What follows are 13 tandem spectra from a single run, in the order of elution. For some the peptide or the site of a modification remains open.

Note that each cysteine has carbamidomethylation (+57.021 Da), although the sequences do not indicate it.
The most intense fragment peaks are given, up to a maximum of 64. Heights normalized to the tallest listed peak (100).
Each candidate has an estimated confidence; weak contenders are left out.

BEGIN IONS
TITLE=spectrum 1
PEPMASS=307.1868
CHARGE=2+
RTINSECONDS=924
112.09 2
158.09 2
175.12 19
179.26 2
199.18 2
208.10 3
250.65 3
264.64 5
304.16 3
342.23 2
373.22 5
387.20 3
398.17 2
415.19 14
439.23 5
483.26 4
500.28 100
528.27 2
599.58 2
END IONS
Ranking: no reliable match

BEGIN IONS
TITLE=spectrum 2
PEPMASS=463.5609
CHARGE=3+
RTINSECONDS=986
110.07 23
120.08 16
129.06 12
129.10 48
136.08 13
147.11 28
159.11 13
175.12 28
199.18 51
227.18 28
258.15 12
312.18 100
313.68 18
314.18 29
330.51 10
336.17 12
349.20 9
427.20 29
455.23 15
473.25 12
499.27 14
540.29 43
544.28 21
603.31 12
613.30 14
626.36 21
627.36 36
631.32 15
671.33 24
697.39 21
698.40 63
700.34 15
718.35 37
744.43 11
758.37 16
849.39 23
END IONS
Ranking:
  RQSTASSMLDHR	confident, 99%
Elemental formula: C54H93N21O20S; Precursor error: -1.3 ppm; Organism: Mus musculus
Annotated peaks: 110.07 imm(H), 175.12 y1, 312.18 y2, 336.17 y5(2+), 427.20 y3, 455.23 b4-18, 473.25 b4, 540.29 y4, 544.28 b5, 613.30 b6-18, 631.32 b6, 671.33 y5, 700.34 b7-18, 718.35 b7, 758.37 y6, 849.39 b8

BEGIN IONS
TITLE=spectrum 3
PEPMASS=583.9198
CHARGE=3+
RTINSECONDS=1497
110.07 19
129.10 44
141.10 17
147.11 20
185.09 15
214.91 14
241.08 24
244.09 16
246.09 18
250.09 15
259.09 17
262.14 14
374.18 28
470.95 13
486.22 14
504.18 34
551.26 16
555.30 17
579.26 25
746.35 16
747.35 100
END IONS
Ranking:
  MNEEIQEEPATSEDK	probable, 90%
Elemental formula: C70H112N18O32S; Precursor error: -2.0 ppm; Organism: Mus musculus
Annotated peaks: 129.10 y1-18, 147.11 y1, 241.08 int EE-18, 244.09 int NE, 246.09 b2, 259.09 int EE, 262.14 y2, 374.18 y7(2+), 504.18 b4, 579.26 y5, 747.35 y7

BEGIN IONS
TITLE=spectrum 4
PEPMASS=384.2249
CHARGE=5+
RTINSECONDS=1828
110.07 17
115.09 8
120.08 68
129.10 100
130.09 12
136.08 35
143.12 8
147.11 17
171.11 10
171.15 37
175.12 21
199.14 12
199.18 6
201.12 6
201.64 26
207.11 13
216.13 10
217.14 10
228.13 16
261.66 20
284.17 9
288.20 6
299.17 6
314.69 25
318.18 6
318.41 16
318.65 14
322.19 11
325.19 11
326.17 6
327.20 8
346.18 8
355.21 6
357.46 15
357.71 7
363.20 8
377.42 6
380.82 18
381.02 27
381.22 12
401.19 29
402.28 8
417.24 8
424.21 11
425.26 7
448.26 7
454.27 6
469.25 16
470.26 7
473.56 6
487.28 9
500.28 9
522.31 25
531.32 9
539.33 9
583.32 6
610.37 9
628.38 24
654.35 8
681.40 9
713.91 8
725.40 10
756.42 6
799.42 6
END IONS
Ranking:
  KFSKPDLKPFTPEVRK	probable, 90%
Elemental formula: C90H145N23O23; Precursor error: -0.1 ppm; Organism: Mus musculus
Annotated peaks: 120.08 imm(F), 129.10 y1-18, 130.09 y1-17, 147.11 y1, 201.64 y3(2+), 314.69 y5(2+), 325.19 y8(3+), 326.17 int PDL, 346.18 b3-17, 363.20 b3, 380.82 prec-17(5+), 381.02 prec-17(5+) isotope, 381.22 prec-17(5+) 2nd isotope, 402.28 y3, 454.27 int KPDL, 487.28 y8(2+), 531.32 y4, 610.37 y5-18, 628.38 y5, 713.91 y12(2+)

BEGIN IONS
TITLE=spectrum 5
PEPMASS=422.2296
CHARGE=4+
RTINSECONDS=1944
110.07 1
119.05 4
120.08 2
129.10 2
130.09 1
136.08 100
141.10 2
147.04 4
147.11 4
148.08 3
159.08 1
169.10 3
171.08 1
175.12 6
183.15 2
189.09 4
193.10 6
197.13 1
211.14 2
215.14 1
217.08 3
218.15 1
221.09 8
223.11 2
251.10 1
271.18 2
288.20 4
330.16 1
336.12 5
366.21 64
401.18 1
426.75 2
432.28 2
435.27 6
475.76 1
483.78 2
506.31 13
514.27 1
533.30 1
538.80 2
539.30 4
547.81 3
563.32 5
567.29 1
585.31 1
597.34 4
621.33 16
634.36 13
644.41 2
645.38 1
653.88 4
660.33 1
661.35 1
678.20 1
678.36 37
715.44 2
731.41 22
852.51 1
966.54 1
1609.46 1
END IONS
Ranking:
  YSELVQNHADLLRK	confident, 99%
Elemental formula: C74H120N22O23; Precursor error: -0.2 ppm
Annotated peaks: 110.07 imm(H), 129.10 y1-18, 130.09 y1-17, 136.08 imm(Y), 147.11 y1, 223.11 a2, 251.10 b2, 330.16 int SEL, 426.75 y7(2+), 483.78 y8(2+), 538.80 y9-18(2+), 539.30 y9-17(2+), 547.81 y9(2+), 597.34 y10(2+), 644.41 y5, 645.38 y11-17(2+), 653.88 y11(2+), 715.44 y6, 852.51 y7, 966.54 y8
Likely co-fragmented peptide: IPAMTIAK (2+, m/z 422.75): 211.14 b2, 218.15 y2, 432.28 y4, 514.27 b5, 563.32 y5, 634.36 y6, 731.41 y7

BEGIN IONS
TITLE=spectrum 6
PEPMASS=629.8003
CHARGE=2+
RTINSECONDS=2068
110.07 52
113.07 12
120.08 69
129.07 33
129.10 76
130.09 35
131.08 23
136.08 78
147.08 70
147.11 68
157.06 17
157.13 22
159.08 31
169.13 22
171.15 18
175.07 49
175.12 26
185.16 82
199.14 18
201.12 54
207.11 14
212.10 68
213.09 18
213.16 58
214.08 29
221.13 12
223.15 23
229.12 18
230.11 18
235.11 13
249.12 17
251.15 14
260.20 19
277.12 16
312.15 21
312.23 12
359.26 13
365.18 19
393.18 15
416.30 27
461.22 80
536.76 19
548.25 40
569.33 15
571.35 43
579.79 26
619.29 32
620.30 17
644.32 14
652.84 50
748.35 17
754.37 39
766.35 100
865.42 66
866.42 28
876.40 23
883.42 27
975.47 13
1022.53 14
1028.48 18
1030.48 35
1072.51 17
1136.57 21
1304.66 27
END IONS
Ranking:
  EVFESTSFQGK	probable, 85%
Elemental formula: C56H83N13O20; Precursor error: -1.3 ppm
Annotated peaks: 120.08 imm(F), 129.10 y1-18, 130.09 y1-17, 147.11 y1, 201.12 a2, 229.12 b2, 754.37 y7, 883.42 y8, 1030.48 y9

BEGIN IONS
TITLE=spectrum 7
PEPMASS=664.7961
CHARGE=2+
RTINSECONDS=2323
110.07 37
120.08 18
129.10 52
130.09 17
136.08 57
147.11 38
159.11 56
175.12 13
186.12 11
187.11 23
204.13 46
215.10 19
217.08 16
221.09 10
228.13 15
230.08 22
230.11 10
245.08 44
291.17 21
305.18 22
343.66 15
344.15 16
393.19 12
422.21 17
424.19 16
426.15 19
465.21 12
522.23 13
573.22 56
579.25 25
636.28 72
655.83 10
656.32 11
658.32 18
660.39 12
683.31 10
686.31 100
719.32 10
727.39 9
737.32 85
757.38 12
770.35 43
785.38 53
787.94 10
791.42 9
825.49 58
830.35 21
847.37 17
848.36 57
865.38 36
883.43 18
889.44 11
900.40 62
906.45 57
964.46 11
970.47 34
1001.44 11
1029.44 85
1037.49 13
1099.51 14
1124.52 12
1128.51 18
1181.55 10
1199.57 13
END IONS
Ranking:
  NDESLSMDYVR	probable, 90%
Elemental formula: C54H85N15O22S; Precursor error: +4.7 ppm; Organism: Mus musculus
Annotated peaks: 136.08 imm(Y), 175.12 y1, 230.08 b2, 683.31 y5, 770.35 y6, 883.43 y7, 970.47 y8, 1099.51 y9
Likely co-fragmented peptide: HGCAFLVDEVQTGGGCTGK (3+, m/z 664.97): 147.11 y1, 204.13 y2, 305.18 y3, 426.15 b4, 465.21 y4, 522.23 y5, 573.22 b5, 579.25 y6, 636.28 y7, 686.31 b6, 737.32 y8, 785.38 b7, 865.38 y9, 900.40 b8, 964.46 y10, 1029.44 b9, 1128.51 b10

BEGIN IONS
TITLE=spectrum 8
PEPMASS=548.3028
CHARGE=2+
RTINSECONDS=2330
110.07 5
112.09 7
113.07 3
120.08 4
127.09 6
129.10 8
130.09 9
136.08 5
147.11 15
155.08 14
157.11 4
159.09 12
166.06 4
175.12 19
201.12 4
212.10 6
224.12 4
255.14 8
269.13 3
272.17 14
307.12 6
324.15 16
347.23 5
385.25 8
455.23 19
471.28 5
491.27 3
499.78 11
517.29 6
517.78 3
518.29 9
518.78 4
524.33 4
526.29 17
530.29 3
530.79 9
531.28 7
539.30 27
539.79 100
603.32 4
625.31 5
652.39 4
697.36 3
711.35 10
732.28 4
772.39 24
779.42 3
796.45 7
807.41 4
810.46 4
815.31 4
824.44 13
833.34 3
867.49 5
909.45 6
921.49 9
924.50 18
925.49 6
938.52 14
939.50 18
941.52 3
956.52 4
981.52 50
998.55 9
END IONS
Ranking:
  RGAGAGPGSLPR	probable, 90%
Elemental formula: C45H78N18O14; Precursor error: -3.1 ppm; Organism: Mus musculus
Annotated peaks: 112.09 imm(R-17), 157.11 y1-18, 175.12 y1, 212.10 int GPG, 255.14 y2-17, 272.17 y2, 385.25 y3, 539.30 prec-18(2+), 539.79 prec-17(2+), 711.35 b9, 807.41 b10-17, 824.44 b10, 921.49 b11, 939.50 y11

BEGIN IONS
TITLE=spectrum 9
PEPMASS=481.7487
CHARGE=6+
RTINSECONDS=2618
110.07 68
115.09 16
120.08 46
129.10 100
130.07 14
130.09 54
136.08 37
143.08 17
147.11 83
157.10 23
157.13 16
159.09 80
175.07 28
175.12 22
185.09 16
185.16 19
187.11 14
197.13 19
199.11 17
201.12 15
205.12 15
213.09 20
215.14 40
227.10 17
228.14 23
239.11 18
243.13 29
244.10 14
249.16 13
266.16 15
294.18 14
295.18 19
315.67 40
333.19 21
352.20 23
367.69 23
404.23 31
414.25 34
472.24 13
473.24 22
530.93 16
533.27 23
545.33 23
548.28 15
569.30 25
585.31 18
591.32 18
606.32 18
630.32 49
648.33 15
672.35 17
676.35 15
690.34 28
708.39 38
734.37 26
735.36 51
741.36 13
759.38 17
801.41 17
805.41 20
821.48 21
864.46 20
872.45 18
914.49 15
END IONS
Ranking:
  IETWHKPDLGTQENVHKLEPEAWK	probable, 90%
Elemental formula: C131H197N35O39; Precursor error: -0.8 ppm
Annotated peaks: 110.07 imm(H), 129.10 y1-18, 130.09 y1-17, 147.11 y1, 159.09 imm(W), 215.14 a2, 243.13 b2, 315.67 y5(2+), 333.19 y2, 404.23 y3, 533.27 y4, 569.30 y9(2+), 630.32 y5, 741.36 y6-18, 872.45 y7

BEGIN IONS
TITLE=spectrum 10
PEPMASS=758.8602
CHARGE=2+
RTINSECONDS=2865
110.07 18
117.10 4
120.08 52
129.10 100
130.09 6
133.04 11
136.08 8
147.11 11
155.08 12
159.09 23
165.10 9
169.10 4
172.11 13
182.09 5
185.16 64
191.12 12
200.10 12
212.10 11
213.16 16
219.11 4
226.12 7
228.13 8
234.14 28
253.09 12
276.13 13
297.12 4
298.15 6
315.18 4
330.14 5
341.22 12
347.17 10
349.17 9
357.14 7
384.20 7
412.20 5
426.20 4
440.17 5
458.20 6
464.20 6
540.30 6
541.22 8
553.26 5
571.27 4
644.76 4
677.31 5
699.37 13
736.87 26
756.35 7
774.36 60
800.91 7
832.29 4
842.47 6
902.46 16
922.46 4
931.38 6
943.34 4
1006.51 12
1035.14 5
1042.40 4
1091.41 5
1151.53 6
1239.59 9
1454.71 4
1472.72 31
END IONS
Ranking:
  DHIEMVESMVAAGK	possible, 60%
Annotated peaks: 110.07 imm(H), 129.10 y1-18, 130.09 y1-17, 147.11 y1, 253.09 b2, 1151.53 y11

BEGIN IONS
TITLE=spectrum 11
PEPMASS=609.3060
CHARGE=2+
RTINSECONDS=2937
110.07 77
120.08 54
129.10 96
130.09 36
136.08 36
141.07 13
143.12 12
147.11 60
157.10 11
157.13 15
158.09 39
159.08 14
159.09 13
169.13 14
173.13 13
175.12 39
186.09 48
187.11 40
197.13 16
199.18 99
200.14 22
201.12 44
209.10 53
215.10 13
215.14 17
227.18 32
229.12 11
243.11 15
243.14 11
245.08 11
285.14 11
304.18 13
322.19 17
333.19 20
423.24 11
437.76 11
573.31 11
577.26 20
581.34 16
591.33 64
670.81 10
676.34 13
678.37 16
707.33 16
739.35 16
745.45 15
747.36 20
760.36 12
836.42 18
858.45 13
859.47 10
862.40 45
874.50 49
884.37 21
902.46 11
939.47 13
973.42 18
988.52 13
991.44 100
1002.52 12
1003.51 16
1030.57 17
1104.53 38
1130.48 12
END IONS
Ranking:
  ILEDAVDEWK	confident, 99%
Elemental formula: C55H84N12O19; Precursor error: -0.1 ppm; Organism: Mus musculus
Annotated peaks: 129.10 y1-18, 130.09 y1-17, 147.11 y1, 159.09 imm(W), 199.18 a2, 227.18 b2, 333.19 y2, 577.26 y4, 676.34 y5, 747.36 y6, 862.40 y7, 991.44 y8, 1104.53 y9

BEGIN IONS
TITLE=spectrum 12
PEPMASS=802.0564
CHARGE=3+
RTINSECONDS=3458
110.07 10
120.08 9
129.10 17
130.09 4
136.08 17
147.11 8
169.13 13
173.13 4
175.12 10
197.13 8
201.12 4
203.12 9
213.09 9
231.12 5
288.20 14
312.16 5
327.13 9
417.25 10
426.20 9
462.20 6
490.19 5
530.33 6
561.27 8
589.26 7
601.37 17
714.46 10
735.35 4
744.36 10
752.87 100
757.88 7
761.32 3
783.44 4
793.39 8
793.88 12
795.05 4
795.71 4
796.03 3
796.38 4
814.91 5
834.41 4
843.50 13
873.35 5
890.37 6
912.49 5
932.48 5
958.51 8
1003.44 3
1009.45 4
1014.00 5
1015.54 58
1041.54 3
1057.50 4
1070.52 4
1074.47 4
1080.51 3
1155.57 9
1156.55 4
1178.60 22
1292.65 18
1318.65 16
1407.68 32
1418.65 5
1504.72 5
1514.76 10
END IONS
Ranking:
  MVM(ox)NNGLNPVYNEESFVFRK	probable, 85%
Elemental formula: C106H162N28O32S2; Precursor error: +5.1 ppm
Annotated peaks: 120.08 imm(F), 129.10 y1-18, 130.09 y1-17, 136.08 imm(Y), 147.11 y1, 203.12 a2, 231.12 b2, 757.88 y12(2+), 783.44 y6, 796.03 prec-18(3+), 796.38 prec-17(3+), 814.91 y13(2+), 873.35 b8-17, 890.37 b8, 912.49 y7, 1014.00 y17(2+), 1041.54 y8, 1155.57 y9, 1318.65 y10, 1514.76 y12

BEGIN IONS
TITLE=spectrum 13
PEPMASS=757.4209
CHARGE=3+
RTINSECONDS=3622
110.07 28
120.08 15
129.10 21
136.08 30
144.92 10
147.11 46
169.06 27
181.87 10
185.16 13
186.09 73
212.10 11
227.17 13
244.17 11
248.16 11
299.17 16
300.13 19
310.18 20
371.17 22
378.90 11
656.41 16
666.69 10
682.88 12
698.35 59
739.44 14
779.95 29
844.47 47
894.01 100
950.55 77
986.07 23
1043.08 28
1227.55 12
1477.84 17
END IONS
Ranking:
  GQNALVELQTQRPVALELYK	probable, 90%
Elemental formula: C101H168N28O31; Precursor error: -1.0 ppm; Organism: Mus musculus
Annotated peaks: 129.10 y1-18, 136.08 imm(Y), 147.11 y1, 169.06 b2-17, 186.09 b2, 299.17 int NAL, 300.13 b3, 310.18 y2, 371.17 b4, 779.95 y13(2+), 844.47 y14(2+), 894.01 y15(2+), 950.55 y16(2+), 986.07 y17(2+), 1043.08 y18(2+)

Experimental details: The study covers Homo sapiens and Mus musculus. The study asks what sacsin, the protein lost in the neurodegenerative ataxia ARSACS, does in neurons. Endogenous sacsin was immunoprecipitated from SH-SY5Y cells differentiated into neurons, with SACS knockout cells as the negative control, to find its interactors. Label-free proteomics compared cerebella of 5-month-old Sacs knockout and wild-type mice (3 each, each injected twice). Conditions of this sample: strain: C57BL/6; material: cerebellum; genotype: Sacs knockout; extract: whole tissue lysate (8 M urea); method: Orbitrap Exploris 480. Peptides were produced with trypsin as the protease. The fragments were produced by HCD.